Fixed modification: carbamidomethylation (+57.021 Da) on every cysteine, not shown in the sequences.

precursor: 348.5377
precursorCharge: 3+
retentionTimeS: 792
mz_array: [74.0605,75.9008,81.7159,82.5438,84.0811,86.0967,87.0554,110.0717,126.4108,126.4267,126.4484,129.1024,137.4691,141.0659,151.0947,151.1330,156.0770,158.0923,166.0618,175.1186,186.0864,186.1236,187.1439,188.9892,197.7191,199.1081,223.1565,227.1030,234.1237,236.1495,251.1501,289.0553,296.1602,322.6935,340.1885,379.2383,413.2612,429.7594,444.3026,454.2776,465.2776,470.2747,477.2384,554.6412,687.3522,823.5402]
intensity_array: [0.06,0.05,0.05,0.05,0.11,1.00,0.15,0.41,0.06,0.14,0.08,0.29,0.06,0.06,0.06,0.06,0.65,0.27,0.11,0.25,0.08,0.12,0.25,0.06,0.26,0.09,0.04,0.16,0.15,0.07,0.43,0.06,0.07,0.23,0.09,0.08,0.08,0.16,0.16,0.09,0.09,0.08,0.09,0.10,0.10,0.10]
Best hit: NATIAELRR
How sure: 99%
Modifications: none
Chemical formula: C43H78N16O14
Precursor error: +2.8 ppm
Explained intensity: 35%
Bonds covered: 6 of 8
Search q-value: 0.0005
Organism: Sordaria macrospora
Residues whose order the peaks leave open: A5-E6, L7-R8
Peak assignments:
y1 175.1186
y3 444.3026
y5(2+) 322.6935
y6(2+) 379.2383
y7(2+) 429.7594
y8(2+) 465.2776
b2 186.0864
a1 87.0554
a2 158.0923
imm. T 74.0605
imm. L/I 86.0967

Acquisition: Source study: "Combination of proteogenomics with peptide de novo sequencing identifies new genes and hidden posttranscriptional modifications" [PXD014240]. Species of origin: Sordaria macrospora. Recorded for this sample: strain: R19027 (wild type); genotype: wild type; genome: PRJNA391581; material: mycelium; time: 7 days; medium: BMM liquid medium; method: trypsin digestion, pH 8. Proteolytic enzyme: trypsin.